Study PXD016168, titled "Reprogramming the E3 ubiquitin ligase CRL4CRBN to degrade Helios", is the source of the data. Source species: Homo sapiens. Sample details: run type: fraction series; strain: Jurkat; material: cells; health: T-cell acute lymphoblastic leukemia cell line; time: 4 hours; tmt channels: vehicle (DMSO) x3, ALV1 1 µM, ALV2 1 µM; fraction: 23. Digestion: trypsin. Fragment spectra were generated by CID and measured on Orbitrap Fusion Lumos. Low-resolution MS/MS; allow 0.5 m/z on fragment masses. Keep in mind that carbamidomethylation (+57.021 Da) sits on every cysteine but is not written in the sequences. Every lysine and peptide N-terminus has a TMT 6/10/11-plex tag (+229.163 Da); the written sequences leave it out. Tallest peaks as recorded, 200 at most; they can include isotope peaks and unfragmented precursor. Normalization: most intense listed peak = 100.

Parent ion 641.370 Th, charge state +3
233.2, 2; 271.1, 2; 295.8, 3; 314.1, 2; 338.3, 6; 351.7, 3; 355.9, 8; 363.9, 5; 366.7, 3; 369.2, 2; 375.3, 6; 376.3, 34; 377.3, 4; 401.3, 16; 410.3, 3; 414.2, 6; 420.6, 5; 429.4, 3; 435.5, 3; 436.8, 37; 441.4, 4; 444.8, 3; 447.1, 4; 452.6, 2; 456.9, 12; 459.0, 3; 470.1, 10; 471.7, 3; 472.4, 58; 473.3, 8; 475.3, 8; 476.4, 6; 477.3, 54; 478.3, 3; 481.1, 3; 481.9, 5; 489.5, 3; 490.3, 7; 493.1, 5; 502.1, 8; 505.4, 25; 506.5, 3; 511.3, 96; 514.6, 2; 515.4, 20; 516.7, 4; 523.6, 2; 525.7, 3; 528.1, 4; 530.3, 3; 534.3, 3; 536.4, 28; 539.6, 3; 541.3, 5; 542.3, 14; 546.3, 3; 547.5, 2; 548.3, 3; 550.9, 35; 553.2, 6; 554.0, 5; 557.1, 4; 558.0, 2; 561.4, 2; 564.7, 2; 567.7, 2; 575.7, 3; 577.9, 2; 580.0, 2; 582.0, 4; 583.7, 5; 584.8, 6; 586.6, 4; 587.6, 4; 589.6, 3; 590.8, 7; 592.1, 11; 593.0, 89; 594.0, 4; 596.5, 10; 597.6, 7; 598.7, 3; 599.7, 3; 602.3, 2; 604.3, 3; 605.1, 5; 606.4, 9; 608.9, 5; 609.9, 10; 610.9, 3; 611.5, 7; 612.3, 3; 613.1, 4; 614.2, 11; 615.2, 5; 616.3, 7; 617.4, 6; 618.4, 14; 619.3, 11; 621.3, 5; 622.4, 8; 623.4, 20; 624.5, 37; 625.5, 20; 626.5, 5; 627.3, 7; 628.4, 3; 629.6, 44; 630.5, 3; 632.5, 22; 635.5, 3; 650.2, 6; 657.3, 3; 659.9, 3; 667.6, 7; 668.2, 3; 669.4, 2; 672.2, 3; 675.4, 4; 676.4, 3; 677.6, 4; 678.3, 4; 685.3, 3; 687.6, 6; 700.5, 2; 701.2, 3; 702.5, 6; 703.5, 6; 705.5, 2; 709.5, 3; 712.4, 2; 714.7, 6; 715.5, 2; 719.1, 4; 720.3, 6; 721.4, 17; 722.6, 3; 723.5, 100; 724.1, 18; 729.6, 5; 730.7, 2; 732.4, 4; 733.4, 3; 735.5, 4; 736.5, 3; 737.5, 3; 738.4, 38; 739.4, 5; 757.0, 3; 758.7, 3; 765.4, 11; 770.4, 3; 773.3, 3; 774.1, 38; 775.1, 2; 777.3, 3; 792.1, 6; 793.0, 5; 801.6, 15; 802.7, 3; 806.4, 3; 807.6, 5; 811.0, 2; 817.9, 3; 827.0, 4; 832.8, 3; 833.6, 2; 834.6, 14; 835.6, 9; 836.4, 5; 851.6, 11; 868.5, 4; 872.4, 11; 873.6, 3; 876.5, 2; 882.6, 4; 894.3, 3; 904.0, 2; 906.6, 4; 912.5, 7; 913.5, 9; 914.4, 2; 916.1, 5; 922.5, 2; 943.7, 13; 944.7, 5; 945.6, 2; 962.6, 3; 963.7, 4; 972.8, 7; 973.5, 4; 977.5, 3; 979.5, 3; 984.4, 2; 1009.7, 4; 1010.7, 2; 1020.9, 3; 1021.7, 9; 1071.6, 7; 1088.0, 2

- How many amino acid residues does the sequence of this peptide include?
  Peptide length = 13 residues.

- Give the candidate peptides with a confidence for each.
  1) QALCVAAQLNFTK	near certain

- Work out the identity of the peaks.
  376.3 is y1+, 377.3 is y1+ isotope, 401.3 is a2+ or b5++, 436.8 is b6++, 472.4 is b7++, 477.3 is y2+, 478.3 is y2+ isotope, 536.4 is b8++, 542.3 is b3+, 593.0 is b9++, 606.4 is y3-H2O+, 624.5 is y3+, 625.5 is y3+ isotope, 721.4 is y4-NH3+, 723.5 is b11++, 738.4 is y4+, 739.4 is y4+ isotope, 774.1 is b12++, 801.6 is b5+, 802.7 is b5+ isotope, 834.6 is y5-NH3+, 835.6 is y5-NH3+ isotope, 851.6 is y5+, 872.4 is b6+, 873.6 is b6+ isotope, 943.7 is b7+, 944.7 is b7+ isotope, 979.5 is y6+, 1071.6 is b8+

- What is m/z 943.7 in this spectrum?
  The ion observed at m/z 943.7 is b7+. It represents the first 7 residues (QALCVAA), charge 1+.

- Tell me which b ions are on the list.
  b3, b5, b6, b7, b8, b9, b11 and b12.